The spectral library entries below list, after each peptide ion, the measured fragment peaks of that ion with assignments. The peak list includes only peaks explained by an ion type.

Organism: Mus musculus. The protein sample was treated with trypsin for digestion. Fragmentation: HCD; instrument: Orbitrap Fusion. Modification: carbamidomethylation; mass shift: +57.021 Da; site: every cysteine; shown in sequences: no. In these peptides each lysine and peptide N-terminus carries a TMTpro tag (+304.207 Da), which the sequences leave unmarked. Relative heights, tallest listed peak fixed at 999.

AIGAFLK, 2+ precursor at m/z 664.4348
120.081	70	Imm-F
242.150	58	internal IGA
305.216	363	intact tag
348.259	174	a(1)
376.254	650	b(1)
389.219	56	internal IGAF
451.323	999	y(1)
461.342	51	a(2)
489.339	441	b(2)
564.407	394	y(2)
589.403	92	a(4)
617.397	597	b(4)
711.477	400	y(3)
736.469	178	a(5)
764.466	556	b(5)
822.510	107	y(5)-17
839.535	241	y(5)
849.556	61	a(6)
877.551	396	b(6)
952.618	226	y(6)
Match probability: 0.90